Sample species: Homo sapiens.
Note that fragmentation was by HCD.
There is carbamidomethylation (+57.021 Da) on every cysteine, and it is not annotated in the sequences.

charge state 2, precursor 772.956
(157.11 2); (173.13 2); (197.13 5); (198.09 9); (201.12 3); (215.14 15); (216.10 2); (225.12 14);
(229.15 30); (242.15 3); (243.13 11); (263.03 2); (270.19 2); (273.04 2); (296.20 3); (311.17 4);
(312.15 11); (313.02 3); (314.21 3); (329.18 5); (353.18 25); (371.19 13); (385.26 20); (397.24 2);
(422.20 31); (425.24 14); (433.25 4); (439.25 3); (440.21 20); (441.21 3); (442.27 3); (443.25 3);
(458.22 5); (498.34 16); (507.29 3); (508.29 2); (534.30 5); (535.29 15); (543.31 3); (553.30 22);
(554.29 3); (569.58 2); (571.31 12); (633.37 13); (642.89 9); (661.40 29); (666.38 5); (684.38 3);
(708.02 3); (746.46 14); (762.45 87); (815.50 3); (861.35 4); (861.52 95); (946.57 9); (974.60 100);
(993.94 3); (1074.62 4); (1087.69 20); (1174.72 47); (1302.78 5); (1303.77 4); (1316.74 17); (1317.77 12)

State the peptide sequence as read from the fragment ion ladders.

The precursor ion (m/z 772.956, charge 2+) has a neutral mass of 1543.897 Da.

y ladder as read from the C-terminus, with water plus a proton (19.018) as the base:
y2 229.15: +210.13 = a gap, perhaps L/I + P
y3 385.26: +156.11 = R
y4 498.34: +113.08 = L/I
y5 661.40: +163.06 = Y
y6 762.45: +101.05 = T
y7 861.52: +99.07 = V
y8 974.60: +113.08 = L/I
y9 1087.69: +113.09 = L/I
y10 1174.72: +87.03 = S
y11 1302.78: +128.06 = Q
Between the last y ion and the whole peptide (MH+): 242.12 = a gap, perhaps E + L/I, or K + N

b ions read from the N-terminal end; the starting point is a proton (1.007):
b2 243.13: +242.12 = a gap, perhaps E + L/I, or K + N
b3 371.19: +128.06 = Q
b4 458.22: +87.03 = S
b5 571.31: +113.09 = L/I

Reading, N- to C-terminus: [242.12]QSLLVTYLR[210.13] (unresolved stretches are given as masses). Any L could be I.

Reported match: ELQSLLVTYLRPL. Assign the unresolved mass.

EL accounts for the 242.12 gap (calc. 242.127).
PL accounts for the 210.13 gap (calc. 210.137).
The peptide's calculated mass is 1543.897 Da.

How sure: near certain, 99%
Fragment matches: 173.13 = SL-CO internal | 198.09 = QS-H2O internal | 201.12 = SL internal | 215.14 = a2 | 216.10 = QS internal | 225.12 = b2-H2O | 229.15 = y2 | 242.15 = LQ internal | 243.13 = b2 | 270.19 = LR internal | 296.20 = SLL-H2O internal | 311.17 = LQS-H2O internal | 314.21 = SLL internal | 329.18 = LQS internal | 353.18 = b3-H2O | 371.19 = b3 | 385.26 = y3 | 433.25 = YLR internal | 440.21 = b4-H2O | 442.27 = LQSL internal | 458.22 = b4 | 498.34 = y4 | 534.30 = TYLR internal | 543.31 = a5 | 553.30 = b5-H2O | 571.31 = b5 | 642.89 = y11-H2O^2 | 661.40 = y5 | 666.38 = b6-H2O | 762.45 = y6 | 861.52 = y7 | 974.60 = y8 | 1087.69 = y9 | 1174.72 = y10 | 1302.78 = y11